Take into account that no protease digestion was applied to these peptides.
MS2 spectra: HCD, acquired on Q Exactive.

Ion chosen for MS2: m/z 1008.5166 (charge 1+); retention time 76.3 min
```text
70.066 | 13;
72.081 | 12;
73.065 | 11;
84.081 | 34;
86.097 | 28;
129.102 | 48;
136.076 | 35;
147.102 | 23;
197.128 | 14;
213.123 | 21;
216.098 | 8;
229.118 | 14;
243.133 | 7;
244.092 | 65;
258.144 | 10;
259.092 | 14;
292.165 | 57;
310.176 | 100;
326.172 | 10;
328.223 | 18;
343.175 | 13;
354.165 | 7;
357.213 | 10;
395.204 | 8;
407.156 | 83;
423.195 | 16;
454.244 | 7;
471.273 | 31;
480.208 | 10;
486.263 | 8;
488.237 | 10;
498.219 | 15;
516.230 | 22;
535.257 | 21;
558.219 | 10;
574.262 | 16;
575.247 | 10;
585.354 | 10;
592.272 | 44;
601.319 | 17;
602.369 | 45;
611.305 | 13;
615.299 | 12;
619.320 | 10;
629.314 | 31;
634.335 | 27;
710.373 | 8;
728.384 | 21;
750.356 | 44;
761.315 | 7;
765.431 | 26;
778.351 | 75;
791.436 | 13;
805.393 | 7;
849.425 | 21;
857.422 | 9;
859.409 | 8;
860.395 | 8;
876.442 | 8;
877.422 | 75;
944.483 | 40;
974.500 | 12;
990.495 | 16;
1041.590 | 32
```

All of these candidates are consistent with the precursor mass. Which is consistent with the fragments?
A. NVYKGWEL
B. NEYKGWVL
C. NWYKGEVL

B

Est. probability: 99%
Peak identities: 602.369 is y5+, 765.431 is y6+, 244.092 is b2+, 407.156 is b3+, 535.257 is b4+, 592.272 is b5+, 778.351 is b6+, 877.422 is b7+, 574.262 is b5-H2O+, 575.247 is b5-NH3+, 859.409 is b7-H2O+, 860.395 is b7-NH3+, 216.098 is a2+, 750.356 is a6+, 849.425 is a7+, 990.495 is precursor-H2O+, 343.175 is int GWV, 471.273 is int KGWV, 72.081 is imm. V, 84.081 is imm. K-NH3, 86.097 is imm. L/I, 136.076 is imm. Y